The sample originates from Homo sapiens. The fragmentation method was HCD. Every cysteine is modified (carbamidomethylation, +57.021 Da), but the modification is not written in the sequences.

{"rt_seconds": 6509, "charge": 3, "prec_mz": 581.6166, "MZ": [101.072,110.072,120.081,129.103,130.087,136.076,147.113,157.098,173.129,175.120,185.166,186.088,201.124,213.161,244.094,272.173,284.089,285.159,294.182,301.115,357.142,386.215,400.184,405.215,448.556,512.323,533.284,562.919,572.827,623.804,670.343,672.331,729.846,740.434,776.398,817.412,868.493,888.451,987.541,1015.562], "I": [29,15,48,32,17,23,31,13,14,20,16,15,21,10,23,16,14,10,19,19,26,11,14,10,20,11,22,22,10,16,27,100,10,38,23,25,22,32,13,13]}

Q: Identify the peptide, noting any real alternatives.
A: VGQDPGSDVAFHFNPR [confident, 99%]

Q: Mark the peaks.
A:
  175.120 y1
  272.173 y2
  386.215 y3
  533.284 y4
  670.343 y5
  817.412 y6
  888.451 y7
  623.804 y11^2+
  672.331 y12^2+
  729.846 y13^2+
  157.098 b2
  285.159 b3
  400.184 b4
  129.103 a2
  186.088 internal-GQ
  244.094 internal-QD
  301.115 internal-GQD
  357.142 internal-DPGS
  101.072 Imm-Q
  110.072 Imm-H
  120.081 Imm-F

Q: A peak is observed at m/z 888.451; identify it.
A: Assignment for m/z 888.451: y7, i.e. the last 7 residues (AFHFNPR), charge 1+.

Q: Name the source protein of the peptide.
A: Galectin-4 (LGALS4, P56470), residues 52 to 67.